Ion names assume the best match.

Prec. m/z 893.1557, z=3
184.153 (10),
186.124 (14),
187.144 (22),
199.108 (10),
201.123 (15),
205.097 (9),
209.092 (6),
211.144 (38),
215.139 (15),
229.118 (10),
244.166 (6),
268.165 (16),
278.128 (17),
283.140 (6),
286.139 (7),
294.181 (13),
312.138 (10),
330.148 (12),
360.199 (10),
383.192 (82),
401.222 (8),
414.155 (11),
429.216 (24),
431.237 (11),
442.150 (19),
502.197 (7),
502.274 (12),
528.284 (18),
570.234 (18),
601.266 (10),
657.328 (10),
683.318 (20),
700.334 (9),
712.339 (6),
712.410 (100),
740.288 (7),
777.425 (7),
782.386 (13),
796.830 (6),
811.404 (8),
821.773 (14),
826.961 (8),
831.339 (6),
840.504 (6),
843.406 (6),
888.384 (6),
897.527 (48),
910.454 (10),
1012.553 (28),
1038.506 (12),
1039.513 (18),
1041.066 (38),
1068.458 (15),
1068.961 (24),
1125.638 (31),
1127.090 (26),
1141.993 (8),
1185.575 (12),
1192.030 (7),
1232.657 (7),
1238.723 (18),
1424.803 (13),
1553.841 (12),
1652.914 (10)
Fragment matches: 360.199 = y3 +ANR, 431.237 = y4 +A, 502.274 = y5 +A, 712.410 = y7 +PL, 840.504 = y8 +K, 897.527 = y9 +G, 1012.553 = y10 +D, 1125.638 = y11 +L, 1238.723 = y12 +L, 1424.803 = y13 +W, 1553.841 = y14 +E, 777.425 = y14++, 1652.914 = y15 +V, 826.961 = y15++, 1041.066 = y19++, 1127.090 = y21++ +GD, 821.773 = y23+++ +PI, 215.139 = b2 +LT, 294.181 = b3-H2O, 187.144 = a2, 186.124 = int. GK, 199.108 = int. TP, 201.123 = int. VE-CO, 211.144 = int. PI, 229.118 = int. VE, 268.165 = int. PIG, 286.139 = int. IGD, 312.138 = int. PTM-H2O, 330.148 = int. PTM, 383.192 = int. PIGD, 429.216 = int. EWL, 528.284 = int. VEWL, 657.328 = int. PTMVVE
Match: LTPIGDPTMVVEWLLDGKPLAAANR (confidence 99%)
Modified residues: none | Calculated monoisotopic mass: 2676.4309 Da | Mass error: +5.4 ppm | Bond coverage: 15 of 24 | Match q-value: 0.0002 | Order not shown by the fragments: L1-T2, P3-I4, G5-D6, P7-V10, P19-L20, A23-R25

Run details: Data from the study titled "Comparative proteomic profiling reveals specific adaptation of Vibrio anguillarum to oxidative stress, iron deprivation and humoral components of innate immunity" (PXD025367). The study examines how the fish pathogen Vibrio anguillarum adapts its proteome to conditions mimicking vibriosis: growth phase, oxidative stress, iron limitation and exposure to salmon serum (complement). Cell pellets and secretomes were profiled by label-free proteomics. Sample conditions: organism: Vibrio anguillarum. Proteins were proteolysed with trypsin. Run on Q Exactive, fragmented with HCD.